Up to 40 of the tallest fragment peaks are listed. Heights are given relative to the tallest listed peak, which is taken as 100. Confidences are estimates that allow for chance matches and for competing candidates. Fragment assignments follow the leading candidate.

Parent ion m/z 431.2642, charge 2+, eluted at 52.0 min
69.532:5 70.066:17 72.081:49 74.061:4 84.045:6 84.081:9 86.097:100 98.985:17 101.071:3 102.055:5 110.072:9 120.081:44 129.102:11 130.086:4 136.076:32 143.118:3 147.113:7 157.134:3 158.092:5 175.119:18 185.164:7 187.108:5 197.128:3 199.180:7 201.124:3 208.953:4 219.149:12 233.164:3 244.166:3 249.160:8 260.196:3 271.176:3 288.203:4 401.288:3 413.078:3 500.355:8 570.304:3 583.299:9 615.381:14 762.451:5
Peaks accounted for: 86.097 L/I immonium; 72.081 V immonium; 120.081 F immonium; 175.119 y1; 615.381 y5; 219.149 a2; 500.355 y4; 762.451 y6; 158.092 y1-NH3; 288.203 y2; 271.176 y2-NH3; 401.288 y3
Sequence: VFDVIIR (99%)
Modified residues: none; Mass error: +2.2 ppm; Share of listed intensity explained: 58%; Protein: Histidine--tRNA ligase, cytoplasmic (HARS1, P12081); Position in protein: 76-82; Neutral mass: 860.514 Da; Residues the ladder does not order: none

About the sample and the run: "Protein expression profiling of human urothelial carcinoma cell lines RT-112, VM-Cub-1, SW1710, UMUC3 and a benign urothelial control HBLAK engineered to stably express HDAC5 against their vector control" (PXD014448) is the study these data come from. The sample under study is from Homo sapiens. Sample conditions: strain: RT-112; material: cultured cells; genotype: HDAC5 overexpression (lentiviral); health: urothelial carcinoma; medium: DMEM GlutaMAX with 10% fetal calf serum. Proteins were digested with trypsin. The measurements used Q Exactive as the mass spectrometer and HCD for fragmentation.